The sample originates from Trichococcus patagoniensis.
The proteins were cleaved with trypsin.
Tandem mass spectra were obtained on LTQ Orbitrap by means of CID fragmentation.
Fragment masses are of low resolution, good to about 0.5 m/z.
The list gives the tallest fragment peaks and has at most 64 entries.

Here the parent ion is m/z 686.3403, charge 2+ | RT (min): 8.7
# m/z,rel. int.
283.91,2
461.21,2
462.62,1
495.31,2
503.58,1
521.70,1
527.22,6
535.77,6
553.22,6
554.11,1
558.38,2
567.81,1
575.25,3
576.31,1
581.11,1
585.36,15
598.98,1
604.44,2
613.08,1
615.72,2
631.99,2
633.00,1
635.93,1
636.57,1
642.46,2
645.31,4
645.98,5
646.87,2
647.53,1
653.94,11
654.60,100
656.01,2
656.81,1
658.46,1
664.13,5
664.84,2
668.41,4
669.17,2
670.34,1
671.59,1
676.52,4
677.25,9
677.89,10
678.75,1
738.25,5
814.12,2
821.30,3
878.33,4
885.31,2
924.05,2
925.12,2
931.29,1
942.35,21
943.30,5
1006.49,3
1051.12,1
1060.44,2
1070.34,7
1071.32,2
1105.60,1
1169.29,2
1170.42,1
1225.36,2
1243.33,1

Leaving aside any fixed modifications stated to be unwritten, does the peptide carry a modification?
Yes. On the peptide: oxidation on M6.

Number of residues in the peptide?
The peptide is 12 residues long.

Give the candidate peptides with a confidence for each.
{"TTVQGM[Oxidation]YNSARK": 0.99}

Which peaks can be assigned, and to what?
  535.77 y9++
  575.25 y5
  576.31 y5 isotope
  585.36 y10++
  677.25 precursor-H2O++
  738.25 y6
  885.31 y7
  942.35 y8
  943.30 y8 isotope
  1070.34 y9
  1071.32 y9 isotope

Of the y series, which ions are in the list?
y5, y6, y7, y8, y9 and y10.

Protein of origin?
UPF0251 protein C8U37_10850 (C8U37_10850, A0A2T5IL03), residues 64 to 75.